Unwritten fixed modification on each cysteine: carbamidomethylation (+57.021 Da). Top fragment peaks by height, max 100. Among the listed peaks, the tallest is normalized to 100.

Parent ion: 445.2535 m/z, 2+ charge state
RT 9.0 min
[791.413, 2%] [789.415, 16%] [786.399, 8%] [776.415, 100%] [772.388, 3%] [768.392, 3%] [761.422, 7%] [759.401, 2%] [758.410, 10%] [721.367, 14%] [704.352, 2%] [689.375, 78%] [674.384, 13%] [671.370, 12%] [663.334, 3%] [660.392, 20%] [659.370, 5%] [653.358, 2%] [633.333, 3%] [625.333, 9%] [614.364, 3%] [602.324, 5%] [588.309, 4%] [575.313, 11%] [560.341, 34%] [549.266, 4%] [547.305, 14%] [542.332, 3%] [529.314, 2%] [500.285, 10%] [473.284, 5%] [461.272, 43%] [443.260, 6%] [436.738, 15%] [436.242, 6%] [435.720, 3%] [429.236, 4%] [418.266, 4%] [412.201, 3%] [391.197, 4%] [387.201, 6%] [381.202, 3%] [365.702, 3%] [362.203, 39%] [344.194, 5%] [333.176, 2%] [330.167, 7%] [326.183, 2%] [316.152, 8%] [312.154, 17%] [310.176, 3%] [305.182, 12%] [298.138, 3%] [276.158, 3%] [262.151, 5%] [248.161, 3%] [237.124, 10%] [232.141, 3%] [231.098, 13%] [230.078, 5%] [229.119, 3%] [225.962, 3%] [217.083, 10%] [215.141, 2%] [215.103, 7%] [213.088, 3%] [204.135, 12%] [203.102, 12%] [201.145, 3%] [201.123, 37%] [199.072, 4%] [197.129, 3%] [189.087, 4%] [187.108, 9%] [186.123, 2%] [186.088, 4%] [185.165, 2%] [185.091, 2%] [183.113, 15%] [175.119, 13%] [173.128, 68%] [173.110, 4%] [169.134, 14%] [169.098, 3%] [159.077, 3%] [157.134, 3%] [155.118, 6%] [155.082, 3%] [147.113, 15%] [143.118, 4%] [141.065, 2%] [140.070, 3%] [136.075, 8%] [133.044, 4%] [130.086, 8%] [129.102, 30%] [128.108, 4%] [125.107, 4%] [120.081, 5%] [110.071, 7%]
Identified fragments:
mz,ion
147.113,y1 +K
204.135,y2 +G
305.182,y3 +T
362.203,y4 +G
461.272,y5 +V
560.341,y6 +V
689.375,y7 +E
776.415,y8 +S
201.123,b2 +LS
330.167,b3 +E
429.236,b4 +V
129.102,y1-H2O
130.086,y1-NH3
186.123,y2-H2O
187.108,y2-NH3
344.194,y4-H2O
443.260,y5-H2O
542.332,y6-H2O
671.370,y7-H2O
758.410,y8-H2O
183.113,b2-H2O
312.154,b3-H2O
173.128,a2
436.242,prec-H2O++
436.738,prec-NH3++
141.065,internal GT-H2O
159.077,internal GT
189.087,internal SE-CO
199.072,internal SE-H2O
217.083,internal SE
229.119,internal EV
298.138,internal SEV-H2O
316.152,internal SEV
Best candidate: LSEVVGTGK (confident)
PTMs: none
Chemical formula: C38H68N10O14
Mass error: +0.9 ppm
Bond coverage: 8 of 8
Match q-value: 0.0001
Neutral mass: 888.492 Da

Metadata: The sample was sourced from Scophthalmus maximus. Recorded for this sample: material: liver lipid droplets; time: 48 hours post-injection; treatment: PBS injection (control). The protein sample was treated with trypsin for digestion. MS/MS on Q Exactive HF, fragmentation by HCD.